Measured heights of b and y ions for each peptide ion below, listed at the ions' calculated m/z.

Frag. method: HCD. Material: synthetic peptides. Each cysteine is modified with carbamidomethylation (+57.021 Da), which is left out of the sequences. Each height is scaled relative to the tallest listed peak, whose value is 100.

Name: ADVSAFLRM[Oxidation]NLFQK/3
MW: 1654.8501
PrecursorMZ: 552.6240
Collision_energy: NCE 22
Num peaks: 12
187.0713 17 b2
286.1397 9 b3
373.1718 3 b4
422.2398 1 y3
444.2089 1 b5
476.7553 3 y7^2
533.2973 4 y8^2
606.8315 15 y9^2
642.3501 30 y10^2
685.8661 100 y11^2
735.4003 65 y12^2
792.9138 17 y13^2

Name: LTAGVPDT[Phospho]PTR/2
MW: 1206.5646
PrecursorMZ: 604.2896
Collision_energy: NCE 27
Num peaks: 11
175.1190 4 y1
215.1390 11 b2
343.1976 16 b4
383.6602 8 y6^2
442.2660 20 b5
554.2334 8 y4
766.3131 100 y6
865.3815 3 y7
922.4030 10 y8
993.4401 17 y9
1094.4878 2 y10

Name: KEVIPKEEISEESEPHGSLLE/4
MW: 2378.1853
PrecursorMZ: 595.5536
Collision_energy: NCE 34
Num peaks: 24
148.0604 100 y1
258.1448 7 b2
261.1445 9 y2
357.2133 6 b3
412.7475 1 b7^2
470.2973 23 b4
477.2687 5 b8^2
533.8108 3 b9^2
567.3501 2 b5
577.3268 2 b10^2
621.3108 6 b16^3
640.3179 10 b17^3
641.8481 2 b11^2
655.3409 1 y6
669.3286 28 b18^3
707.0233 5 b19^3
749.8854 1 b13^2
752.3937 1 y7
814.4067 4 b14^2
931.4625 3 b16^2
953.5302 1 b8
1003.4893 2 b18^2
1060.0314 2 b19^2
1066.6143 1 b9

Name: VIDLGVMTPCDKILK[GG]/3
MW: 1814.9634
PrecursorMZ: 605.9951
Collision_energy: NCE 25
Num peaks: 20
213.1598 38 b2
261.1557 48 y1
328.1867 45 b3
374.2398 20 y2
441.2708 7 b4
494.2682 82 y7^2
498.2922 9 b5
544.7921 24 y8^2
597.3607 19 b6
610.3123 11 y9^2
659.8465 10 y10^2
688.3572 36 y11^2
728.4011 15 b7
744.8993 16 y12^2
802.4128 100 y13^2
858.9548 16 y14^2
890.4764 10 y6
987.5292 91 y7
1088.5769 21 y8
1219.6173 22 y9

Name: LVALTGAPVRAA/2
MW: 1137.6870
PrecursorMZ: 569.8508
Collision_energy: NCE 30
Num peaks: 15
213.1598 57 b2
284.1969 68 b3
317.1932 3 y3
371.7140 2 y8^2
397.2809 6 b4
498.3286 4 b5
513.3143 45 y5
555.3501 2 b6
584.3515 12 y6
626.3872 2 b7
641.3729 74 y7
742.4206 100 y8
855.5047 30 y9
926.5418 68 y10
1025.6102 3 y11

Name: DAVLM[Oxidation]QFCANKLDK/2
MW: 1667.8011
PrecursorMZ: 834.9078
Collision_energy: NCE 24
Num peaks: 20
147.1128 26 y1
187.0713 23 b2
262.1397 26 y2
286.1397 64 b3
375.2238 13 y3
399.2238 23 b4
503.3188 10 y4
546.2592 10 b5
635.7996 38 y10^2
688.3988 8 y6
692.3416 100 y11^2
741.8758 51 y12^2
777.3943 36 y13^2
821.3862 10 b7
848.4294 31 y7
995.4979 33 y8
1123.5564 36 y9
1270.5918 36 y10
1383.6759 8 y11
1522.7029 10 b13